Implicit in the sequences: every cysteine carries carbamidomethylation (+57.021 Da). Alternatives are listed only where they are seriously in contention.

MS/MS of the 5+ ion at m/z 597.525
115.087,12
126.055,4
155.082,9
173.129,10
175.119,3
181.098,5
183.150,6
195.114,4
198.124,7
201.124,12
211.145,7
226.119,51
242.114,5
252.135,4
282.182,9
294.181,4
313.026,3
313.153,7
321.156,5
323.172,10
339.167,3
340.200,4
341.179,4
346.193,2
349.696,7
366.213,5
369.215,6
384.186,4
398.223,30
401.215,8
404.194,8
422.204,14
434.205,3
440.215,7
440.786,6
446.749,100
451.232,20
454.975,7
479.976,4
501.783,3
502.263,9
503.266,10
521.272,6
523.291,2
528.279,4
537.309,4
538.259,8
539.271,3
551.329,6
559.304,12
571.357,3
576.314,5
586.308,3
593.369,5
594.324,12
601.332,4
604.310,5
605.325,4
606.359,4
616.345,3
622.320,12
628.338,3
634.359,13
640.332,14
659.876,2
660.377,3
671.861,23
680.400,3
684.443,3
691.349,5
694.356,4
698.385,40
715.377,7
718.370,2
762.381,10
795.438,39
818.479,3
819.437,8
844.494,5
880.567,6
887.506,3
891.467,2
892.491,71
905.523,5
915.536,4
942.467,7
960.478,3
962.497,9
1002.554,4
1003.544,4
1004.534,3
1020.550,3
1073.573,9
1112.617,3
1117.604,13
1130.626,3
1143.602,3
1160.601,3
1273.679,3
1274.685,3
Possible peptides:
  LSPGPSTPPGAPTLPLASPGAPQPPPVTPER, 99%
PTMs: none
Monoisotopic mass: 2982.5815 Da
Cleavages seen: 17 of 30
Protein's organism: Homo sapiens
Precursor neutral mass: 2982.589 Da
Stretches of unproven order: L1-S2, P3-T7, P8-G10, P12-T13, P15-A17, P19-A21, P29-E30
Ion assignments: y1 at 175.12, y3 at 401.22, y4 at 502.26, y5 at 601.33, y6 at 698.39, y6(2+) at 349.70, y7 at 795.44, y7(2+) at 398.22, y8 at 892.49, y8(2+) at 446.75, y9 at 1020.55, y10 at 1117.60, y10(2+) at 559.30, y13(2+) at 671.86, y14(2+) at 715.38, b2 at 201.12, b7 at 640.33, b10 at 891.47, b11 at 962.50, b13 at 1160.60, b14 at 1273.68, y3-17 at 384.19, y6-17(2+) at 341.18, y11-17(2+) at 586.31, b6-18 at 521.27, b7-18 at 622.32, a2 at 173.13, internal-PG at 155.08, internal-LP-28 at 183.15, internal-PP at 195.11, internal-PQ-28 at 198.12, internal-LP at 211.15, internal-PQ at 226.12, internal-SPG at 242.11, internal-PGP at 252.14, internal-PLA at 282.18, internal-PPV at 294.18, internal-ASPG at 313.15, internal-PQP at 323.17, internal-SPGP at 339.17, internal-PLAS at 369.22, internal-PGPST at 440.22, internal-PGAPQ at 451.23, internal-PLASPG at 523.29, internal-PTLPLA at 593.37, internal-PQPPPV at 616.35, b14 iso1 at 1274.69

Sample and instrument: Sample source (organism): Homo sapiens. The proteins had been digested by trypsin. Fragment ions were generated by HCD.